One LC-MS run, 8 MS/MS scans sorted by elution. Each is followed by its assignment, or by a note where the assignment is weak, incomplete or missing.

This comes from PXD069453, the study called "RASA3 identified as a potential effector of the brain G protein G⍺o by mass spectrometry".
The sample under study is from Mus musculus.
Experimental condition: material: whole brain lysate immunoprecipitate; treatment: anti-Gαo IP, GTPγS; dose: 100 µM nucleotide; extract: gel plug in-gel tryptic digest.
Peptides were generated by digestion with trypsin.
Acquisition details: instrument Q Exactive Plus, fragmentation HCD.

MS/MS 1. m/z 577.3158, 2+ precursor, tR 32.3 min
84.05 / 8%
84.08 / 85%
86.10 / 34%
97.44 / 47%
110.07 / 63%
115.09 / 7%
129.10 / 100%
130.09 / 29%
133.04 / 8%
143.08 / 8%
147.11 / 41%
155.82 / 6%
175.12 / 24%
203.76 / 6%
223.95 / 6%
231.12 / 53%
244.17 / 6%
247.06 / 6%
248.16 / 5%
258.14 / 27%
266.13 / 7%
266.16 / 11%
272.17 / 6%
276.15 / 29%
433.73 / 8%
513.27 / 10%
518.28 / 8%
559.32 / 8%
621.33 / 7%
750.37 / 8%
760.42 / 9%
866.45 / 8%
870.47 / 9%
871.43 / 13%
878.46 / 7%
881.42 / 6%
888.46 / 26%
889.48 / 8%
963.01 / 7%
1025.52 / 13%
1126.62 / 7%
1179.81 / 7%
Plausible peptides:
1. KHQQ[+0.9840]LLEEK (fair)
2. KHQ[+0.9840]QLLEEK (speculative)
Positional isomers that this scan does not fully resolve.
Assignments, taking the likeliest candidate: immonium E-H2O = 84.05; immonium K-NH3 = 84.08; immonium L/I = 86.10; immonium H = 110.07; y1-H2O = 129.10; y1-NH3 = 130.09; y1 = 147.11; y2-H2O = 258.14; int(HQ) = 266.13; b2 = 266.16; y2 = 276.15; y8++ = 513.27; y4 = 518.28; y6 = 760.42; y7-H2O = 870.47; y7-NH3 = 871.43; b7 = 878.46; y7 = 888.46; y8 = 1025.52

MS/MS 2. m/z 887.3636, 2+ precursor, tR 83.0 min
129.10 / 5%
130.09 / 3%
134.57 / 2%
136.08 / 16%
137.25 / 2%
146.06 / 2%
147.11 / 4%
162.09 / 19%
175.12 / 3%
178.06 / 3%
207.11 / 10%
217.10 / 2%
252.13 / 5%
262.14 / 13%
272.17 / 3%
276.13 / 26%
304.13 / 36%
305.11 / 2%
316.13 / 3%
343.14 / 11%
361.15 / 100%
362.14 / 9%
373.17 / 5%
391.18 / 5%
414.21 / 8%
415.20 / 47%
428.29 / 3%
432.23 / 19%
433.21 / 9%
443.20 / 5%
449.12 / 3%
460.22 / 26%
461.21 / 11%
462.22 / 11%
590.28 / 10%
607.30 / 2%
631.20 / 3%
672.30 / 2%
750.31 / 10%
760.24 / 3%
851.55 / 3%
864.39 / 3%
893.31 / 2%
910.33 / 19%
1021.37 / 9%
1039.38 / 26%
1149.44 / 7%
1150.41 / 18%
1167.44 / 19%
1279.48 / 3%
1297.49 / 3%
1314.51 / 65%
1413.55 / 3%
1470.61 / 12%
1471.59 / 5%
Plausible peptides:
1. [+26.0157]-YNGVFQEC[+57.0215]C[+57.0215]QAEDK (fair)
Assignments: y1-H2O = 129.10; y1-NH3 = 130.09; immonium Y = 136.08; y1 = 147.11; a1 = 162.09; y2 = 262.14; a2 = 276.13; b2 = 304.13; b3-H2O = 343.14; b3 = 361.15; y3-H2O = 373.17; y3 = 391.18; a4 = 432.23; b4-NH3 = 443.20; int(C[+57.0215]C[+57.0215]Q) = 449.12; b4 = 460.22; y4 = 462.22; y5 = 590.28; y6 = 750.31; b7 = 864.39; y7-NH3 = 893.31; y7 = 910.33; y8-H2O = 1021.37; y8 = 1039.38; y9-H2O = 1149.44; y9-NH3 = 1150.41; y9 = 1167.44; y10-NH3 = 1297.49; y10 = 1314.51; y12 = 1470.61

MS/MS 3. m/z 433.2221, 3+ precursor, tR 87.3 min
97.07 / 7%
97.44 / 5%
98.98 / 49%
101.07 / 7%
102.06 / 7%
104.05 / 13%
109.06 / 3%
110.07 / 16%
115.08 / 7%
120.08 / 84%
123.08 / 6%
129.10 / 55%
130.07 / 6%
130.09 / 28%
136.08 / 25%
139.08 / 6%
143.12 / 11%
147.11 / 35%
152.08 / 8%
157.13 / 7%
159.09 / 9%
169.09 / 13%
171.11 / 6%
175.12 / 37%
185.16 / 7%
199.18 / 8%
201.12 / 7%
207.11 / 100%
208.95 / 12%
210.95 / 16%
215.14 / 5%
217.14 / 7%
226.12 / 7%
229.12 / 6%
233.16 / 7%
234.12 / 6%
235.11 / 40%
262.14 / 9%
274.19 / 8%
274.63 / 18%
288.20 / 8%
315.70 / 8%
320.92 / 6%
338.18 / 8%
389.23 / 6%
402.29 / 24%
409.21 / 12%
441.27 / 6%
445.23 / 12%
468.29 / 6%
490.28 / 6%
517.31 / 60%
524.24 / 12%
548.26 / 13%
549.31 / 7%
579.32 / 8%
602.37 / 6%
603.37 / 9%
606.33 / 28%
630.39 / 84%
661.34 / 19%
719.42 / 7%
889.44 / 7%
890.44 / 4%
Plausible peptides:
1. [+42.0106]-HRPDLIDFDK (tentative)
Assignments: immonium H = 110.07; immonium F = 120.08; y1-H2O = 129.10; y1-NH3 = 130.09; y1 = 147.11; a1 = 152.08; y2 = 262.14; b4++ = 274.63; y3 = 409.21; b7++ = 445.23; y4 = 524.24; b4 = 548.26; b5 = 661.34; b7 = 889.44

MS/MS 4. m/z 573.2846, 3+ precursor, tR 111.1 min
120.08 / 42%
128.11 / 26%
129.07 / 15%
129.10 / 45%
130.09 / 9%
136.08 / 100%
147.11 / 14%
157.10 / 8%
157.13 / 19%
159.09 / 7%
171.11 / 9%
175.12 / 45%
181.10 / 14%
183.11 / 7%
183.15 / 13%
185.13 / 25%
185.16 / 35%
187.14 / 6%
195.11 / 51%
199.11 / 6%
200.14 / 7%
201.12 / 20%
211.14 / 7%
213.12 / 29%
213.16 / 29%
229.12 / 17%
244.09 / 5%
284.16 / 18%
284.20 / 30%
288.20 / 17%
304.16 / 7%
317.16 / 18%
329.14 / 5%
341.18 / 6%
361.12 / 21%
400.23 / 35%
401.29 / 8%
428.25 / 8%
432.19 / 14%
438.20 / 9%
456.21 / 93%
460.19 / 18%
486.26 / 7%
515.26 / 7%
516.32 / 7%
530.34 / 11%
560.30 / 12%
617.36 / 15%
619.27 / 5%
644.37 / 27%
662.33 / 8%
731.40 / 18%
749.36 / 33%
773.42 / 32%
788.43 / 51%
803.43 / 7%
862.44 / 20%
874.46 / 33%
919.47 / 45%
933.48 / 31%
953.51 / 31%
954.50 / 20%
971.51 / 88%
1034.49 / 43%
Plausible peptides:
1. [+42.0106]-IGAGDYQPTEQDILR (good)
Assignments: a1 = 128.11; int(GA) = 129.07; immonium Y = 136.08; int(PT-CO) = 171.11; y1 = 175.12; int(PT-H2O) = 181.10; a2 = 185.13; b2-H2O = 195.11; int(PT) = 199.11; int(DI-CO) = 201.12; b2 = 213.12; int(DI) = 229.12; int(QD) = 244.09; b3 = 284.16; y2 = 288.20; b4 = 341.18; y3 = 401.29; b5-H2O = 438.20; b5 = 456.21; y8++ = 486.26; y4 = 516.32; b6 = 619.27; y5 = 644.37; y6 = 773.42; y7 = 874.46; y8-H2O = 953.51; y8 = 971.51

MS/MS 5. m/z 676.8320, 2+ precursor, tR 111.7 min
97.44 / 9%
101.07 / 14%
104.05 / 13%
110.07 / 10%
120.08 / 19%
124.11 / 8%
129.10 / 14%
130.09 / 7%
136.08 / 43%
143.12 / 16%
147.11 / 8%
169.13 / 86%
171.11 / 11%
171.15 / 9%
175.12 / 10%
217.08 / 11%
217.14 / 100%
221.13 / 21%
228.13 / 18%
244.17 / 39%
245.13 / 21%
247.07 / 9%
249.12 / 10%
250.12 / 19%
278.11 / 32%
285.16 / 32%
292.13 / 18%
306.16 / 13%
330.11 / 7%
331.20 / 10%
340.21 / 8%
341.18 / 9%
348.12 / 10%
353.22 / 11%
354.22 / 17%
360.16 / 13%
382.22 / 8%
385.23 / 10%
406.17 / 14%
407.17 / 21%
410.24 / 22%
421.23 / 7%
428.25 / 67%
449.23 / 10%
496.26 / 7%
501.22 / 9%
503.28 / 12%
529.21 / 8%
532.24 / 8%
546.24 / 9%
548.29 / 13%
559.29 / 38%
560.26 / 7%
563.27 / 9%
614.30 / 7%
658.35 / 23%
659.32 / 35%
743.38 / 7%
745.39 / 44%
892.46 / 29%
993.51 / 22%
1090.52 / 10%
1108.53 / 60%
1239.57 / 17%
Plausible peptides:
1. IMN[+0.9840]TFSVMPSPK (firm)
Assignments: immonium M = 104.05; immonium F = 120.08; y1-H2O = 129.10; y1-NH3 = 130.09; y1 = 147.11; int(N[+0.9840]T) = 217.08; a2 = 217.14; int(TF-CO) = 221.13; y2 = 244.17; b2 = 245.13; int(MN[+0.9840]) = 247.07; int(TF) = 249.12; int(MN[+0.9840]T-H2O) = 330.11; y3 = 331.20; int(MN[+0.9840]T) = 348.12; b3 = 360.16; y4-H2O = 410.24; y4 = 428.25; y5 = 559.29; y7 = 745.39; y8 = 892.46; y9 = 993.51; y10-H2O = 1090.52; y10 = 1108.53; y11 = 1239.57

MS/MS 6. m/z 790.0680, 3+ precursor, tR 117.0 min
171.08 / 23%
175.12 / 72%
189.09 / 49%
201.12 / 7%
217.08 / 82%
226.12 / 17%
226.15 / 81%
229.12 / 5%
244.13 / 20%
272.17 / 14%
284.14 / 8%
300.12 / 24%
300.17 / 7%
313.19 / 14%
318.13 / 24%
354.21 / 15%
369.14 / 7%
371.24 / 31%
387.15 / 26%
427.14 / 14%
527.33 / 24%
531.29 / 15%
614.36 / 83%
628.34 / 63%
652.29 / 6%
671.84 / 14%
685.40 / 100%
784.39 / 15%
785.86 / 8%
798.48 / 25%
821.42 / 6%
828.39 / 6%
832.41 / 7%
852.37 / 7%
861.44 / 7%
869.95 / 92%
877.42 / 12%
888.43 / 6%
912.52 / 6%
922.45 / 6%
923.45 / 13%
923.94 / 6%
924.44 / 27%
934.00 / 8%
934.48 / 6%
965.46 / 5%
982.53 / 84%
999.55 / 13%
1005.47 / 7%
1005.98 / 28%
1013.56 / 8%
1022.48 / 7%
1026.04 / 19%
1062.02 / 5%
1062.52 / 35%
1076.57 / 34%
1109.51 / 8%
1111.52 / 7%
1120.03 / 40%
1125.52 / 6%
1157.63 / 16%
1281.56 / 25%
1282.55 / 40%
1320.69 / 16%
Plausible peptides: no reliable match

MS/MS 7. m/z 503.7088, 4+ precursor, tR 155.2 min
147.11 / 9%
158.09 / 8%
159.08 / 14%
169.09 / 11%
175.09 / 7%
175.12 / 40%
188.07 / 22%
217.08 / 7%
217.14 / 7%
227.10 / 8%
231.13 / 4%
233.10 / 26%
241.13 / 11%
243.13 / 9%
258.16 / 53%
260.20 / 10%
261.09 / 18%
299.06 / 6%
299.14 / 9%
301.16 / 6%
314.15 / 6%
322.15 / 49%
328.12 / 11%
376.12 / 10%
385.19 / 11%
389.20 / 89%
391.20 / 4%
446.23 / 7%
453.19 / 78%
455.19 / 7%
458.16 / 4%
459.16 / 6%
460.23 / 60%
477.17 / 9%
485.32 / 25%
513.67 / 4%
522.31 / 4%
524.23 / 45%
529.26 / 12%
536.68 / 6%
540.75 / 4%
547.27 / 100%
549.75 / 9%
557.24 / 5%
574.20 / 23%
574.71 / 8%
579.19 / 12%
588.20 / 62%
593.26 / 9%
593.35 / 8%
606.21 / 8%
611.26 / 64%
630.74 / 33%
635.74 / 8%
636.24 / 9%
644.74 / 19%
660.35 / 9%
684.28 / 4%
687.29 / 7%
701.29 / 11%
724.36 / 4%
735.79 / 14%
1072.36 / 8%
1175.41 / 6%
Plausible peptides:
1. MEDTEPFSAELLSAMM[+15.9949]R, carrying a calcium ion in place of two protons (+37.947 Da) at an undetermined site (good)
Assignments: y1-NH3 = 158.09; y1 = 175.12; y3++ = 227.10; a2 = 233.10; y2-CH4SO = 258.16; b2 = 261.09; y2 = 322.15; b3 = 376.12; y3-CH4SO = 389.20; y3 = 453.19; b4-H2O = 459.16; y4-CH4SO = 460.23; b4 = 477.17; y4 = 524.23; y5-CH4SO = 547.27; b5-H2O = 588.20; y5-H2O = 593.26; b5 = 606.21; y5 = 611.26; y6-CH4SO = 660.35; b10 = 1175.41

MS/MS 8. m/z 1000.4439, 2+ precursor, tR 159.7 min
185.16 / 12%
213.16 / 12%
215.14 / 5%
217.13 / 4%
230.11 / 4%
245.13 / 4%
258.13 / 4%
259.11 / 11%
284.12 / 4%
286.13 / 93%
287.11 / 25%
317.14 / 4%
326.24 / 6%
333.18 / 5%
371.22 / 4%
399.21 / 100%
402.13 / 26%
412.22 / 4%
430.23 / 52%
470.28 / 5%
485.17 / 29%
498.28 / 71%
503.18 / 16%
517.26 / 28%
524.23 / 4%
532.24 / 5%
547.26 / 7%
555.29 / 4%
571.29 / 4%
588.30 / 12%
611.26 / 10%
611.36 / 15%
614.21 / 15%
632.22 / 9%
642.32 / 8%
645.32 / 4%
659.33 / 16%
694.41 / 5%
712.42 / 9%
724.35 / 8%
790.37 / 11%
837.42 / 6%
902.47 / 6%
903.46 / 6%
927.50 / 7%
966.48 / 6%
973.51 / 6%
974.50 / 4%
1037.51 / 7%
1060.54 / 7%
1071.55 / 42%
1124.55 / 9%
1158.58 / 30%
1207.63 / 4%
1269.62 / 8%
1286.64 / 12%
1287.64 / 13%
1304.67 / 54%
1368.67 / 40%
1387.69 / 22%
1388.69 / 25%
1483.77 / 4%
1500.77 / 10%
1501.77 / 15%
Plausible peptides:
1. [+26.0157]-MEDTEPFSAELLSAM[+15.9949]MR (tentative)
2. [+26.0157]-MEDTEPFSAELLSAMM[+15.9949]R (tentative)
Positional isomers that this scan does not fully resolve.
Assignments, taking the likeliest candidate: a2 = 259.11; b2 = 287.11; b3 = 402.13; b4-H2O = 485.17; b4 = 503.18; y4 = 524.23; int(PFSAE) = 532.24; y5-CH4SO = 547.26; y5 = 611.26; b5-H2O = 614.21; b5 = 632.22; int(PFSAEL) = 645.32; y6 = 724.35; y7 = 837.42; y8-CH4SO = 902.47; y8 = 966.48; y9-CH4SO = 973.51; y9 = 1037.51; y10-CH4SO = 1060.54; y10 = 1124.55; y12-CH4SO = 1304.67; y12 = 1368.67